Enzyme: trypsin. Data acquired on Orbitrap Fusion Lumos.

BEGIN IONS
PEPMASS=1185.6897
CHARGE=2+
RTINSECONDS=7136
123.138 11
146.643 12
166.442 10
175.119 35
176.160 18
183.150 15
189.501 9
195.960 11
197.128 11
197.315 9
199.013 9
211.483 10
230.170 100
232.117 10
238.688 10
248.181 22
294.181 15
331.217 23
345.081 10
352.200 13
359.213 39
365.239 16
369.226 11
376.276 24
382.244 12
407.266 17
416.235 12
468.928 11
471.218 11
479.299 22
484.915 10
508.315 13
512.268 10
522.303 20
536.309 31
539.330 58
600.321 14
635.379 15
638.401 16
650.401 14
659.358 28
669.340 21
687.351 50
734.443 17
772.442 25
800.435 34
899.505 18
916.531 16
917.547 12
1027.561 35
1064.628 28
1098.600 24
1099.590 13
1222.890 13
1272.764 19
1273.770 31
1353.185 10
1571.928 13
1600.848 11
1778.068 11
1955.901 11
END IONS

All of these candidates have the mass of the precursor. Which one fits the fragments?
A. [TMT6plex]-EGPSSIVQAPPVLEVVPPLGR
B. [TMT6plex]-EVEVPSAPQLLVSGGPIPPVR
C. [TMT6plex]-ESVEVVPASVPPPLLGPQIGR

A.

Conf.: near certain, 99%
Fragment ions: 175.12 -> y1 | 230.17 -> intact tag | 294.18 -> internal PPV | 331.22 -> a1 | 359.21 -> b1 | 407.27 -> internal PPVL | 416.24 -> b2 | 522.30 -> y5-NH3 | 536.31 -> internal PPVLE | 539.33 -> y5 | 600.32 -> b4 | 635.38 -> internal PPVLEV | 638.40 -> y6 | 659.36 -> a5 | 669.34 -> b5-H2O | 687.35 -> b5 | 772.44 -> a6 | 800.44 -> b6 | 899.51 -> b7 | 1027.56 -> b8 | 1098.60 -> b9 | 1272.76 -> y12